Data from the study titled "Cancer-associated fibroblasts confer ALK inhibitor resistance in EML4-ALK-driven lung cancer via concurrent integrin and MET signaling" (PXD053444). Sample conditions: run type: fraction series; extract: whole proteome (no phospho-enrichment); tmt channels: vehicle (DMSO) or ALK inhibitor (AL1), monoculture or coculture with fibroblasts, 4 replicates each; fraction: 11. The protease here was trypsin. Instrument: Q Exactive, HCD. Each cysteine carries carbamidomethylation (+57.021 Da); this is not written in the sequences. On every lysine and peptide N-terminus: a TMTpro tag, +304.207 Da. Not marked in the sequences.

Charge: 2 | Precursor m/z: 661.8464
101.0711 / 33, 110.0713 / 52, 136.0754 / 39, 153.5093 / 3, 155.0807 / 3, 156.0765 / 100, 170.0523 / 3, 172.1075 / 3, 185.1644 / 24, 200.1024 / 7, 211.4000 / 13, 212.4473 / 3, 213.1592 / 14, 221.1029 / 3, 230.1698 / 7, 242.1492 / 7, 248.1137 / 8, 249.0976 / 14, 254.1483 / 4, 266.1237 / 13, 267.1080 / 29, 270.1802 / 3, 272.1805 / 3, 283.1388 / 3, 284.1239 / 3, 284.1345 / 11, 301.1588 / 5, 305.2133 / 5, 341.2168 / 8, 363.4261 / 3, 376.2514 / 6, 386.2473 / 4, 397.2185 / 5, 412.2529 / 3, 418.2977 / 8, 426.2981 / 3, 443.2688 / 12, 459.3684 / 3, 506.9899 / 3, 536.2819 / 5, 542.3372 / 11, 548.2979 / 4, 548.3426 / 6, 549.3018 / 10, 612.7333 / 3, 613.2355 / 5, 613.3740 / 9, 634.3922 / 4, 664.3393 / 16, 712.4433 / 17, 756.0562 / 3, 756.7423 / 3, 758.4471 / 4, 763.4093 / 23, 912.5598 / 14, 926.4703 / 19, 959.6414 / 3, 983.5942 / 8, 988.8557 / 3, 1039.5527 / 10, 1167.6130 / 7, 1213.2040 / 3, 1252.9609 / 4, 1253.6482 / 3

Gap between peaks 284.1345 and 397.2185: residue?
Gap of 113.0840 observed, consistent with residue mass 113.0841 for leucine or isoleucine (L/I).

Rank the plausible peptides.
{"ACQVYIQH": 0.99}

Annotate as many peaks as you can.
{"immonium Q": 101.0711, "immonium H": 110.0713, "immonium Y": 136.0754, "y(1)": 156.0765, "int IQ": 242.1492, "y(2)-H2O": 266.1237, "y(2)-NH3": 267.1080, "y(2)": 284.1345, "intact tag": 305.2133, "b(1)": 376.2514, "y(3)": 397.2185, "b(2)": 536.2819, "b(3)": 664.3393, "b(4)": 763.4093, "b(5)": 926.4703, "b(6)": 1039.5527, "b(7)": 1167.6130}

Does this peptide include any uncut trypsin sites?
None.